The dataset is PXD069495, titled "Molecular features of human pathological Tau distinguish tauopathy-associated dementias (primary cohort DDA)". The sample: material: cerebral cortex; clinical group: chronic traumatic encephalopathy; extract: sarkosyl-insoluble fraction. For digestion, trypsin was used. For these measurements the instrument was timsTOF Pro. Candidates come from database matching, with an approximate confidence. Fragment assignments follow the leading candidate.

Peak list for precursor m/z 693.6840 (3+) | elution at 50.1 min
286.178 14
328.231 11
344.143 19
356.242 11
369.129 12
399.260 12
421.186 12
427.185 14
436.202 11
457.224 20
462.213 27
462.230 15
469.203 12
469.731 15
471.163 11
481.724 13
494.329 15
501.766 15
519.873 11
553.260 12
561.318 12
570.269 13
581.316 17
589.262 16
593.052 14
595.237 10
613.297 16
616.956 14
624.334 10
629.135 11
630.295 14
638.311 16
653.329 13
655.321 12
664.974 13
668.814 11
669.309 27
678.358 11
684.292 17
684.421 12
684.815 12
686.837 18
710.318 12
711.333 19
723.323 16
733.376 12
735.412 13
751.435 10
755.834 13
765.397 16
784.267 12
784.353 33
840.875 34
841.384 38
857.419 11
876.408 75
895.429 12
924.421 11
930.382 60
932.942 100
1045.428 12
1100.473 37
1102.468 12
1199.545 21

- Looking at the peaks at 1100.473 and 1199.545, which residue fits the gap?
  Taking the difference yields 99.072, in agreement with valine (V), residue mass 99.068.

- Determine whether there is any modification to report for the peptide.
  Yes, it bears propionamide on C7.

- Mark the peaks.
  399.260 is b4 | 462.213 is y4 | 494.329 is b5-H2O | 668.814 is y12²⁺ | 710.318 is y6-H2O | 755.834 is y13²⁺ | 784.353 is y14²⁺ | 840.875 is y15²⁺ | 841.384 is y15²⁺ isotope | 876.408 is y16²⁺ | 924.421 is y17-NH3²⁺ | 930.382 is y8 | 932.942 is y17²⁺ | 1100.473 is y10 | 1199.545 is y11

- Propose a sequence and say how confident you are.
  TLLALGC[Propionamide]HVGISDEHAEDK
P(correct): 99%
Could also be: n/a

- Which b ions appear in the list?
  b4.

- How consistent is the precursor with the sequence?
  The theoretical m/z is 693.6774, which gives an error of +9.6 ppm.

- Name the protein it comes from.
  Ryanodine receptor 2 (RYR2, Q92736), residues 942 to 960.